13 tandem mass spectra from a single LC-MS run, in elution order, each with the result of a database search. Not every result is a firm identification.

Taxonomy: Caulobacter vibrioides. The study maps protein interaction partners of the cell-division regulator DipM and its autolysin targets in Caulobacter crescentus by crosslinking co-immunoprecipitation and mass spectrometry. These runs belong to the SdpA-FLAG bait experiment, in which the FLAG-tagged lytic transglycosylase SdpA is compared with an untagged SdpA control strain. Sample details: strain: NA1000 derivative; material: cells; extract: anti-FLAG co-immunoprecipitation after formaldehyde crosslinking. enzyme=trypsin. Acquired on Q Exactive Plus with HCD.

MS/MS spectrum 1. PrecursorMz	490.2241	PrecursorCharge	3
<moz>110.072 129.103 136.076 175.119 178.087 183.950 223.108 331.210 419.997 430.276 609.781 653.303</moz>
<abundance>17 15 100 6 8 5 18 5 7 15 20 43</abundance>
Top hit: YSGC(cam)RDNADVVGR
Match confidence: highly likely, 90%
Calculated monoisotopic mass: 1467.6525 Da; Precursor mass error: -1.4 ppm; Share of listed intensity explained: 80%; Cleavages seen: 5 of 12; Precursor neutral mass: 1467.650 Da; Residues whose order the peaks leave open: G3-D9, V11-G12
Assigned peaks:
136.08,imm Y
175.12,y(1)+
223.11,a(2)+
331.21,y(3)+
430.28,y(4)+
609.78,y(11)++
653.30,y(12)++

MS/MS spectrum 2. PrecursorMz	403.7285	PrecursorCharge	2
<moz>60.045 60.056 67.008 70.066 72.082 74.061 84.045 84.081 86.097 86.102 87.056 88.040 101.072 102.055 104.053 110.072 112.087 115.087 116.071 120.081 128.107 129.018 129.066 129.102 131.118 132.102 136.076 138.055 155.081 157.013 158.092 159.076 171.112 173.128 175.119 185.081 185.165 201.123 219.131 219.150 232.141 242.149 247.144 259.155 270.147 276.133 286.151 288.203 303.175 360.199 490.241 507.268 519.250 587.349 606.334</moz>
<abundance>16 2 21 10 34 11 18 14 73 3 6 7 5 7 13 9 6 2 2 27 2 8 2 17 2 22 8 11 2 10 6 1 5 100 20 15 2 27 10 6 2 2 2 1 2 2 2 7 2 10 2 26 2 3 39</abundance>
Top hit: SIVFQGR
Match confidence: almost certain, 99%
Calculated monoisotopic mass: 805.4446 Da; Precursor mass error: -2.7 ppm; Share of listed intensity explained: 63%; Cleavages seen: 5 of 6; Precursor neutral mass: 805.442 Da; Residues whose order the peaks leave open: S1-I2
Assigned peaks:
60.05,a(1)+
72.08,imm V
84.05,imm Q-NH3
86.10,imm L/I
101.07,imm Q
112.09,imm R-NH3
120.08,imm F
158.09,y(1)-NH3+
173.13,a(2)+
175.12,y(1)+
201.12,b(2)+
219.15,VF-CO internal
232.14,y(2)+
247.14,VF internal
276.13,FQ internal
360.20,y(3)+
490.24,y(4)-NH3+
507.27,y(4)+
606.33,y(5)+

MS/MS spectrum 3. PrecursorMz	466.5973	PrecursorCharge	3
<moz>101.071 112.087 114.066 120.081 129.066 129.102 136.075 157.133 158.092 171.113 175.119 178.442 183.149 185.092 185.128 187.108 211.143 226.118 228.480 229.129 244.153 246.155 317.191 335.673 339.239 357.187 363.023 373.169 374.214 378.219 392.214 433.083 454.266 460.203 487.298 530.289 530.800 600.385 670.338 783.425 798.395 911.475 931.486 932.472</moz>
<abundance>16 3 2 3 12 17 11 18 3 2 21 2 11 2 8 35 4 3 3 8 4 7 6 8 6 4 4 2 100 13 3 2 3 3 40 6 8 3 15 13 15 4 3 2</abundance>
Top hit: GAPLKDTDILGAAR
Match confidence: almost certain, 99%
Calculated monoisotopic mass: 1396.7674 Da; Precursor mass error: +1.9 ppm; Share of listed intensity explained: 66%; Cleavages seen: 10 of 13; Precursor neutral mass: 1396.770 Da; Residues whose order the peaks leave open: G1-A2, D6-D8
Assigned peaks:
101.07,a(2)+
112.09,imm R-NH3
129.07,b(2)+
158.09,y(1)-NH3+
171.11,LG internal
175.12,y(1)+
183.15,PL-CO internal
211.14,PL internal
226.12,b(3)+
229.13,y(2)-NH3+
244.15,y(5)++
246.16,y(2)+
317.19,y(3)+
339.24,PLK internal
357.19,y(4)-NH3+
374.21,y(4)+
454.27,PLKD internal
460.20,KDTD internal
487.30,y(5)+
530.29,y(10)++
600.39,y(6)+
670.34,PLKDTD internal
798.40,b(8)+
911.48,b(9)+
931.49,y(9)+

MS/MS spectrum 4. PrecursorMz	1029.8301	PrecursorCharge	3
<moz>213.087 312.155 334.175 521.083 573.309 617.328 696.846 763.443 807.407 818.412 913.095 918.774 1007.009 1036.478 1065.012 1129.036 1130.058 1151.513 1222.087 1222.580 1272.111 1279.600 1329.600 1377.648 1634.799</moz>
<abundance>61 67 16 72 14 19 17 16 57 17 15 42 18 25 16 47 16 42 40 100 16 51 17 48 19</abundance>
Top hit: IGYPDVWEDYSKLEIKDNDAYGNVQR
Match confidence: highly likely, 90%
Calculated monoisotopic mass: 3086.4621 Da; Precursor mass error: +2.0 ppm; Share of listed intensity explained: 77%; Cleavages seen: 11 of 25; Precursor neutral mass: 3086.468 Da; Residues whose order the peaks leave open: I1-Y3, P4-V6, E8-D9, Y10-K12, L13-E14, N18-D19, A20-Y21, G22-R26
Assigned peaks:
213.09,PD internal
312.16,PDV internal
334.18,b(3)+
573.31,y(5)+
696.85,y(12)++
807.41,y(7)+
918.77,y(23)+++
1007.01,y(17)++
1036.48,y(9)+
1129.04,y(19)++
1151.51,y(10)+
1222.09,y(20)++
1222.58,y(20)++ isotope
1279.60,y(11)+
1377.65,y(23)++
1634.80,y(14)+

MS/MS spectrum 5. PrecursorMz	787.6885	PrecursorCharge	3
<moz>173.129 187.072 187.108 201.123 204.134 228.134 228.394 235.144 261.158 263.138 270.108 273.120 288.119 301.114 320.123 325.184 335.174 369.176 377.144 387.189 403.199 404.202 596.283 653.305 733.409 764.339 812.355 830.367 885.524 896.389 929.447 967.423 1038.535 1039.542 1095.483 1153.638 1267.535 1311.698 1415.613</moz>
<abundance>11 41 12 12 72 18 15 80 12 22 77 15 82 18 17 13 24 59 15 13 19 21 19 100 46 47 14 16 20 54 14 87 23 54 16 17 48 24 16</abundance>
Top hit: DATVQMTTVFGDGAADQGGGFMGK
Match confidence: highly likely, 90%
Calculated monoisotopic mass: 2360.0413 Da; Precursor mass error: +1.0 ppm; Share of listed intensity explained: 68%; Cleavages seen: 11 of 23; Precursor neutral mass: 2360.044 Da; Residues whose order the peaks leave open: D1-A2, Q5-F10, G11-D12, G13-A14, D16-Q17, G19-F21, G23-K24
Assigned peaks:
173.13,TV-CO internal
187.07,b(2)+
187.11,y(2)-NH3+
201.12,TV internal
204.13,y(2)+
228.13,VQ internal
270.11,b(3)-H2O+
288.12,b(3)+
301.11,DQG internal
320.12,FGD internal
335.17,y(3)+
369.18,b(4)-H2O+
377.14,FGDG internal
387.19,b(4)+
596.28,y(6)+
653.31,y(7)+
764.34,y(8)-NH3+
830.37,b(8)-H2O+
896.39,y(9)+
929.45,b(9)-H2O+
967.42,y(10)+
1095.48,y(12)+
1267.54,y(14)+

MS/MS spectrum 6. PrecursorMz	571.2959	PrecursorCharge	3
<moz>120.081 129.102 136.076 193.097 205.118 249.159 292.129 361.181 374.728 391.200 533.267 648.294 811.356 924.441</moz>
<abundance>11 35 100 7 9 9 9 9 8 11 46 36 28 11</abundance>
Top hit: GVYALQGVLYDATGER
Match confidence: highly likely, 90%
Calculated monoisotopic mass: 1710.8577 Da; Precursor mass error: +4.8 ppm; Share of listed intensity explained: 84%; Cleavages seen: 6 of 15; Precursor neutral mass: 1710.866 Da; Residues whose order the peaks leave open: G1-A4, L5-V8, A12-T13, G14-R16
Assigned peaks:
129.10,a(2)+
136.08,imm Y
361.18,y(3)+
391.20,b(4)+
533.27,y(5)+
648.29,y(6)+
811.36,y(7)+
924.44,y(8)+

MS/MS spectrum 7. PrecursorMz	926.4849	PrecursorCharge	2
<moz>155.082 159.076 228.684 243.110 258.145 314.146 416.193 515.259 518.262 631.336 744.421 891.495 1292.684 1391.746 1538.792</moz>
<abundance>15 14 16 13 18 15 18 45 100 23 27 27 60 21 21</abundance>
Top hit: AGANFVNSSLFLINEQK
Match confidence: highly likely, 90%
Calculated monoisotopic mass: 1850.9527 Da; Precursor mass error: +1.4 ppm; Share of listed intensity explained: 75%; Cleavages seen: 7 of 16; Precursor neutral mass: 1850.955 Da; Residues whose order the peaks leave open: A1-N4, N7-L10, N14-K17
Assigned peaks:
243.11,GAN internal
258.15,y(2)-NH3+
314.15,b(4)+
518.26,y(4)+
631.34,y(5)+
744.42,y(6)+
891.50,y(7)+
1292.68,y(11)+
1391.75,y(12)+
1538.79,y(13)+

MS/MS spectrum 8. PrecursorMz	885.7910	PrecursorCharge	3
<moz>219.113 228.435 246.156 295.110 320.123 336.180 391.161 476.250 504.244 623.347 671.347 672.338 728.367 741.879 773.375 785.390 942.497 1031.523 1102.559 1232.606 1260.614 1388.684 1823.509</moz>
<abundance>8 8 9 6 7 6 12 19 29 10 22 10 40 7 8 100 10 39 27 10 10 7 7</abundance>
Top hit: AFGDLPATPGVGLAQSAAFVGGPQAEAR
Match confidence: highly likely, 90%
Calculated monoisotopic mass: 2654.3453 Da; Precursor mass error: +2.2 ppm; Share of listed intensity explained: 86%; Cleavages seen: 13 of 27; Precursor neutral mass: 2654.351 Da; Residues whose order the peaks leave open: A1-F2, G3-D4, P6-A7, P9-A14, S16-A17, F19-V20, P23-E26, A27-R28
Assigned peaks:
219.11,b(2)+
246.16,y(2)+
320.12,FGD internal
336.18,y(6)++
391.16,b(4)+
476.25,a(5)+
504.24,b(5)+
671.35,y(6)+
672.34,b(7)+
728.37,y(7)+
773.38,b(8)+
785.39,y(8)+
1031.52,y(10)+
1102.56,y(11)+
1260.61,y(13)+
1388.68,y(14)+

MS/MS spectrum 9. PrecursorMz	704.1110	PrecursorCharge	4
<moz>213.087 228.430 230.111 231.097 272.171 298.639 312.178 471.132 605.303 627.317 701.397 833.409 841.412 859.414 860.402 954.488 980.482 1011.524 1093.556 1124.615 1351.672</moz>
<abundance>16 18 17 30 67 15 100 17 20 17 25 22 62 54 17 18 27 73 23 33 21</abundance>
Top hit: VKDTDTQALESDLSSVLGLDVSIDHR
Match confidence: highly likely, 90%
Calculated monoisotopic mass: 2812.4090 Da; Precursor mass error: +2.1 ppm; Share of listed intensity explained: 54%; Cleavages seen: 7 of 25; Precursor neutral mass: 2812.415 Da; Residues whose order the peaks leave open: V1-A8, L9-V16, D20-V21, S22-D24, H25-R26
Assigned peaks:
230.11,TQ internal
312.18,y(2)+
627.32,y(5)+
841.41,y(7)+
859.41,b(8)+
954.49,y(8)+
1011.52,y(9)+
1124.62,y(10)+

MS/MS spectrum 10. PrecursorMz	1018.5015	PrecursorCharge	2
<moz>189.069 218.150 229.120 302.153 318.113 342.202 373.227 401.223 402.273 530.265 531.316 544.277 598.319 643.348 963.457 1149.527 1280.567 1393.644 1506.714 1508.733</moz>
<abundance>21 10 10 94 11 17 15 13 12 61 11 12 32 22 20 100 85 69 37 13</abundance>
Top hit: MGLVEIIMGEETSDEALAK
Match confidence: almost certain, 99%
Calculated monoisotopic mass: 2034.9853 Da; Precursor mass error: +1.5 ppm; Share of listed intensity explained: 86%; Cleavages seen: 11 of 18; Precursor neutral mass: 2034.988 Da; Residues whose order the peaks leave open: M1-G2, G9-E10, E11-D14, A16-L17, A18-K19
Assigned peaks:
189.07,b(2)+
218.15,y(2)+
229.12,VE internal
302.15,b(3)+
318.11,MGE internal
342.20,LVE internal
373.23,a(4)+
401.22,b(4)+
402.27,y(4)+
530.27,b(5)+
531.32,y(5)+
643.35,b(6)+
963.46,y(9)+
1149.53,y(11)+
1280.57,y(12)+
1393.64,y(13)+

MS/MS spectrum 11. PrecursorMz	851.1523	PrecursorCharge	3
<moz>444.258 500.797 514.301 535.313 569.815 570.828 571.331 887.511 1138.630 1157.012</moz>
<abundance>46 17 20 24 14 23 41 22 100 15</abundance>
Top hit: RLFGASLAALSAAALPSLAQAAGQAPK
Match confidence: about even, 60%
Precursor neutral mass: 2550.435 Da
Assigned peaks:
444.26,b(9)++
500.80,b(10)++
535.31,b(11)-H2O++
569.82,y(12)++
570.83,b(12)-H2O++
571.33,y(6)+
887.51,b(9)+
1138.63,y(12)+

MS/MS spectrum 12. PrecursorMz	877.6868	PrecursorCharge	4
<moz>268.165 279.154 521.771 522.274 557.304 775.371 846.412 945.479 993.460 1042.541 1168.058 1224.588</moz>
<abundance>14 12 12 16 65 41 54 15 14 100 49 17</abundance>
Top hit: ETEVRPSDLIWSMVVHEGEGTIPVASMPGVER
Match confidence: about even, 60%
Precursor neutral mass: 3506.718 Da
Assigned peaks:
268.17,PVA internal
279.15,y(5)++
521.77,y(10)++
522.27,y(10)++ isotope
557.30,y(5)+
775.37,y(7)+
846.41,y(8)+
945.48,y(9)+
1042.54,y(10)+
1168.06,b(21)-H2O++
1224.59,b(22)-H2O++

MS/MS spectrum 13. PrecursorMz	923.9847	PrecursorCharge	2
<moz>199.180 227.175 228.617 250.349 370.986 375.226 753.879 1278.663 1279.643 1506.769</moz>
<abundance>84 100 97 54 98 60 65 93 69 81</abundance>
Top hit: ILNPMGASDAIEFLLDK
Match confidence: highly likely, 90%
Calculated monoisotopic mass: 1845.9546 Da; Precursor mass error: +0.1 ppm; Share of listed intensity explained: 60%; Cleavages seen: 4 of 16; Precursor neutral mass: 1845.955 Da; Residues whose order the peaks leave open: P4-M5, G6-L14, L15-K17
Assigned peaks:
199.18,a(2)+
227.18,b(2)+
375.23,y(3)+
753.88,y(14)++
1278.66,y(12)+
1506.77,y(14)+